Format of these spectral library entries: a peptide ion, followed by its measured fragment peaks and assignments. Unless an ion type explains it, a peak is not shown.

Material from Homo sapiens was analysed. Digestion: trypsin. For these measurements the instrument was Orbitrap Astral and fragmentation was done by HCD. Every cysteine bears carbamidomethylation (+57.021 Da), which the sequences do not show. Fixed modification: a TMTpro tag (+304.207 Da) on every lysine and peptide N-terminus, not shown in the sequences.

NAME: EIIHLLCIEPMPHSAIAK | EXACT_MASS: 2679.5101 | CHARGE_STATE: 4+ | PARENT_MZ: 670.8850
Mass	rel_int (%)	Ion
110.071	100	imm H
305.214	11	whole tag
399.244	29	b4++
451.319	32	y1
456.788	10	y6-H2O++
505.307	12	y7-H2O++
506.274	9	int(PHSAI)
512.326	8	b6++
514.312	27	y7++
522.357	33	y2
592.343	18	b7++
630.011	10	b13+++
635.438	34	y3
648.883	17	b8++
660.426	83	b3
674.365	8	y15+++
706.482	11	y4
713.404	44	b9++
740.413	13	y11-H2O++
761.929	15	b10++
793.507	22	y5
827.450	8	b11++
829.440	12	y12++
910.564	12	b5
1005.647	8	b6-H2O
1027.620	6	y7
How sure: secure

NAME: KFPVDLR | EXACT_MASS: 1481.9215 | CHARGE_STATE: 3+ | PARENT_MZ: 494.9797
Mass	rel_int (%)	Ion
112.086	2	imm R-NH3
158.092	3	y1-NH3
175.119	18	y1
270.192	1	y2-H2O
271.176	7	y2-NH3
288.203	100	y2
305.216	2	whole tag
312.156	2	int(PVD)
369.263	4	b1++
403.228	1	y3
442.795	8	b2++
488.974	1	parent-H2O+++
582.321	2	y5-NH3
598.368	20	b5++
599.351	3	y5
746.416	3	y6
How sure: probable

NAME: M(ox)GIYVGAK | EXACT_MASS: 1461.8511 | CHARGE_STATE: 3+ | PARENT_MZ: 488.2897
Mass	rel_int (%)	Ion
136.075	80	imm Y
434.292	7	y1-NH3
445.274	11	b2-CH4SO
451.318	100	y1
452.247	29	b1
509.266	37	b2
522.358	68	y2
579.379	80	y3
622.356	69	b3
678.453	18	y4
721.423	12	b4-CH4SO
785.420	48	b4
877.505	17	b6-CH4SO
How sure: secure

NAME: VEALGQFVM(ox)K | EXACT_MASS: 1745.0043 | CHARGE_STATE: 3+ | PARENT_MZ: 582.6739
Mass	rel_int (%)	Ion
120.080	100	imm F
305.214	17	whole tag
349.214	5	y3++
376.290	5	a1
404.284	13	b1
451.318	28	y1
533.323	21	b2
534.355	50	y2-CH4SO
576.365	7	a3
586.358	5	b3-H2O
598.352	29	y2
604.362	42	b3
697.422	9	y3
717.444	28	b4
774.463	11	b5
874.535	17	a6
902.531	22	b6
1032.566	11	b7-NH3
How sure: secure

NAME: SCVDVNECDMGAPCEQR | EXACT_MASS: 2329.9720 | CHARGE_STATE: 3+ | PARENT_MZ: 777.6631
Mass	rel_int (%)	Ion
175.117	22	y1
325.148	10	int(VNE-H2O)
343.160	13	int(VNE)
345.157	14	y5++
414.210	12	y3-H2O
432.218	6	y3
552.275	43	b2
651.347	24	b3
672.276	9	y5-NH3
689.299	100	y5
760.339	23	y6
766.371	76	b4
817.362	58	y7
865.444	38	b5
948.399	25	y8
1080.528	12	a7
1108.521	11	b7
1268.554	12	b8
1383.577	7	b9
How sure: secure

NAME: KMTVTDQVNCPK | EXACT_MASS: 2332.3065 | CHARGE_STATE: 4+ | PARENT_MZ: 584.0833
Mass	rel_int (%)	Ion
214.119	7	int(VN)
244.093	5	int(DQ)
274.688	12	y2++
275.078	6	int(NC)
305.215	13	whole tag
369.264	8	b1++
434.780	5	b2++
451.318	45	y1
476.298	23	b3-H2O++
485.303	18	b3++
534.839	27	b4++
548.372	100	y2
642.875	72	b6++
706.904	79	b7++
756.439	15	b8++
805.417	6	y4-NH3
822.445	5	y4
1284.746	4	b6
How sure: secure